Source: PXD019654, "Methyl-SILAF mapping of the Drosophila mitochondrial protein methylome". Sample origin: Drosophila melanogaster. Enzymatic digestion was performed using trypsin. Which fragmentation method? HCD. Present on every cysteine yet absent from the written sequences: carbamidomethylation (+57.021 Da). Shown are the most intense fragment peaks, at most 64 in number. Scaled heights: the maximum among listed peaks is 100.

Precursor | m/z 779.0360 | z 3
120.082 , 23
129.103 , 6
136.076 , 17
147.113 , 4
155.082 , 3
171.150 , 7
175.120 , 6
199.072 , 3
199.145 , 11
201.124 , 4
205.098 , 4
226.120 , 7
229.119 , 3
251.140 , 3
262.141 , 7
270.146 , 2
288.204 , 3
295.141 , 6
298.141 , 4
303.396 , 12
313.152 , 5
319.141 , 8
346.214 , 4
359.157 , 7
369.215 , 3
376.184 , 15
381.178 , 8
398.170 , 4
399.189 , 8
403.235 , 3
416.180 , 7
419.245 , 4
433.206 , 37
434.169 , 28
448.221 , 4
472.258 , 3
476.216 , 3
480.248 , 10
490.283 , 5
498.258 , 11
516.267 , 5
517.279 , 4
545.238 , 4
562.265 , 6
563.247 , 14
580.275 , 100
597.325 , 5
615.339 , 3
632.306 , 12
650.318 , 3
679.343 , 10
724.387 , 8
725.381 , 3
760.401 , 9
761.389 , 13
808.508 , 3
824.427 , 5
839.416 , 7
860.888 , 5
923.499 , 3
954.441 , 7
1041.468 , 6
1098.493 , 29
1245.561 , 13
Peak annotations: 120.082 (Imm-F), 136.076 (Imm-Y), 175.120 (y1), 199.072 (b2-H2O), 226.120 (int(PGA)), 288.204 (y2), 298.141 (b3-H2O), 313.152 (int(PGAS)), 398.170 (int(SYF)), 399.189 (b4-H2O), 419.245 (y3), 476.216 (int(PGASY)), 490.283 (y4), 498.258 (b5-H2O), 516.267 (b5), 597.325 (b6-H2O), 615.339 (b6), 724.387 (y6), 839.416 (y7), 860.888 (y16^2), 954.441 (y8), 1041.468 (y9), 1098.493 (y10), 1245.561 (y11)
Likeliest peptide: ESVTVVPGASYFGSDDSFAMIR, 0.99
Chemical formula: C103H155N25O35S
Calculated monoisotopic mass: 2334.0838 Da
Mass error: +1.0 ppm
Share of listed intensity explained: 32%
Bonds covered: 12 of 21
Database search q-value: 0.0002
Precursor neutral mass: 2334.086 Da